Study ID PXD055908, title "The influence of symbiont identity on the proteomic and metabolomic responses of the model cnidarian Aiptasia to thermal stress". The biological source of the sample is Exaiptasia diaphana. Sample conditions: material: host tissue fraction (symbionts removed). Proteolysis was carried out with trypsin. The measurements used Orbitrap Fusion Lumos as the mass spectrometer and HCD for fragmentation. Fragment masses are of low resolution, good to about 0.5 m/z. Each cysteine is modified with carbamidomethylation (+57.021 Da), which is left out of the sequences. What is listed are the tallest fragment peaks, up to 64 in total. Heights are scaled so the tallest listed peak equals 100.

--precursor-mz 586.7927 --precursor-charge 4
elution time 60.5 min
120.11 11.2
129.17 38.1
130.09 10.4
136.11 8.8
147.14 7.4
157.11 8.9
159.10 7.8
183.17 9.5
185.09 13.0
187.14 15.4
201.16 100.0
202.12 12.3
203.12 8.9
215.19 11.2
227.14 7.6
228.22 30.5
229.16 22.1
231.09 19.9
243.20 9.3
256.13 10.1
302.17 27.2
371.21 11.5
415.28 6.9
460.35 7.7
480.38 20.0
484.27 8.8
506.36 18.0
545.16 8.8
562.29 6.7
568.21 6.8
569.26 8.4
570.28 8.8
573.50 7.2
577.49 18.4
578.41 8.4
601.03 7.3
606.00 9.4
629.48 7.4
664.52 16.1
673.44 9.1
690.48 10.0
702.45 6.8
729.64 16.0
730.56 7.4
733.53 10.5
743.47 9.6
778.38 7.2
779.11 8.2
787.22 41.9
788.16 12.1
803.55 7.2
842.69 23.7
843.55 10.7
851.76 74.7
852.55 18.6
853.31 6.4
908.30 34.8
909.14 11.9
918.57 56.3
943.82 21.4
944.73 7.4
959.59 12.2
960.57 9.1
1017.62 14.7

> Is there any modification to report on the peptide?
No, nothing to report.

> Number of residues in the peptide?
The peptide is 20 residues long.

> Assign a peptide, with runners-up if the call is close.
DLDDALEDLQQKEEELNKAK (secure, 99%)

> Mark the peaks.
a2 at 201.16 | y14++ at 851.76 | y13++ at 787.22 | y1-H2O at 129.17 | y15++ at 908.30 | y16++ at 943.82 | y12++ at 729.64 | b19+++ at 733.53 | y15+++ at 606.00 | y4 at 460.35 | y1 at 147.14 | y5 at 573.50 | y6 at 702.45 | y14+++ at 568.21

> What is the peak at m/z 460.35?
m/z 460.35 is due to y4, that is, the last 4 residues (NKAK), charge 1+.